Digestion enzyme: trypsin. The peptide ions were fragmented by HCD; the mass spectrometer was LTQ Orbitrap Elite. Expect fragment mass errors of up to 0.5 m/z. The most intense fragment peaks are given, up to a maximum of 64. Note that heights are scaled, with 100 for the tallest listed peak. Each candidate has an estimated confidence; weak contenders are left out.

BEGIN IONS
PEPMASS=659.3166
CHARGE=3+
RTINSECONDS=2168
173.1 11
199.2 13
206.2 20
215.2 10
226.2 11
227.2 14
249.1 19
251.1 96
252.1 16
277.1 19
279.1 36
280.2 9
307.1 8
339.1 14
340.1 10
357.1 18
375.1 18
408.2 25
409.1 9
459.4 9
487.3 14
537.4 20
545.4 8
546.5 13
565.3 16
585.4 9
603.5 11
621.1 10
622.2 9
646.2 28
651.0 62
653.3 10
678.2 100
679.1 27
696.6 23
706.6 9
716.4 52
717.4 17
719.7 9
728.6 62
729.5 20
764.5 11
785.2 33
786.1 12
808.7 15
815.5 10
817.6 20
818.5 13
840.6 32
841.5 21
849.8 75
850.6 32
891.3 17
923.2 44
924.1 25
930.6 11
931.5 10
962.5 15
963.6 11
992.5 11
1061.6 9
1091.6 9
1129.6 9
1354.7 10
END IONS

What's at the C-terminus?
Arginine [R].

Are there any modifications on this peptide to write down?
Yes (oxidation on M13).

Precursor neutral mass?
A neutral mass of 1974.928 Da follows from (m/z − 1.00728) × 3.

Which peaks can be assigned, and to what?
a(2) (251.1), b(2) (279.1), b(3) (408.2), b(3) 13C (409.1), y(4) (537.4), y(9)^2+ (565.3), parent-H2O^3+ (653.3), y(11)^2+ (678.2), y(12)^2+ (728.6), y(6) (764.5), y(13)^2+ (785.2), y(14)-H2O^2+ (840.6), y(14)^2+ (849.8), y(15)^2+ (923.2), y(8) (992.5), y(9) (1129.6), y(11) (1354.7)

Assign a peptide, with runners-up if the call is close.
MFEITPQHDLNIM(+15.99)QSR (98%)

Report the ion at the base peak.
Peak at m/z 678.2, assigned y(11)^2+: the last 11 residues (PQHDLNIMQSR), charge 2+.

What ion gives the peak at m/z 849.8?
m/z 849.8: y(14)^2+, the last 14 residues (EITPQHDLNIMQSR), charge 2+.